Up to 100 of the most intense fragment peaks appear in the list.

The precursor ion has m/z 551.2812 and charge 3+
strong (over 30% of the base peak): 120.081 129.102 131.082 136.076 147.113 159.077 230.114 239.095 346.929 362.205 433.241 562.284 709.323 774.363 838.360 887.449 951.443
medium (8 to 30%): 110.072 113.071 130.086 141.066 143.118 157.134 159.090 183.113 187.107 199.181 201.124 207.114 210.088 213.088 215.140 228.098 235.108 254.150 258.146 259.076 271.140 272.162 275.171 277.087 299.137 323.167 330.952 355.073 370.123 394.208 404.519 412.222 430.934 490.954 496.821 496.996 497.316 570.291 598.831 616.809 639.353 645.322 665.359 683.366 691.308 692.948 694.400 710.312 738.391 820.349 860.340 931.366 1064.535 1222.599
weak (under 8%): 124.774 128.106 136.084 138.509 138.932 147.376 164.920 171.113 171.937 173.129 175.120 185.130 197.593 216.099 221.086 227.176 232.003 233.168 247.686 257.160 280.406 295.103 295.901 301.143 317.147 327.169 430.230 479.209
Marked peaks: y1 +K (147.113), y2 +Q (275.171), y3 +S (362.205), y4 +A (433.241), y5 +E (562.284), y6 +M(+15.99) (709.323), y7 +E (838.360), y8 +L (951.443), y9 +L (1064.535), y11 +SA (1222.599), b2 +GT (159.077), b4 +SA (317.147), b5 +L (430.230), y1-H2O (129.102), y1-NH3 (130.086), y2-H2O (257.160), y2-NH3 (258.146), y6-CH4SO (645.322), y6-H2O (691.308), y7-CH4SO (774.363), y7-H2O (820.349), y8-CH4SO (887.449), b2-H2O (141.066), b3-H2O (228.098), b4-H2O (299.137), b5-H2O (412.222), b7-H2O (570.291), b8-H2O (683.366), a2 (131.082), internal-AL-CO (157.134), internal-LS-CO (173.129), internal-LS-H2O (183.113), internal-AL (185.130), internal-LL-CO (199.181), internal-LS (201.124), internal-SQ (216.099), internal-LL (227.176), internal-SAL-H2O (254.150), internal-EM(+15.99)-H2O (259.076), internal-SAL (272.162), internal-EM(+15.99) (277.087)
Top candidate: GTSALSALLEM(+15.99)EASQK (prob. 0.99)
Mods: oxidation on M11; Elemental formula: C68H118N18O27S; Precursor mass error: +5.0 ppm; Protein's organism: Homo sapiens; Precursor neutral mass: 1650.822 Da; Order not fixed by the main ion series: G1-T2, S3-A4, S6-A7

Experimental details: The sample material stems from Homo sapiens. Enzyme used for proteolysis: trypsin. The spectra were recorded with HCD fragmentation.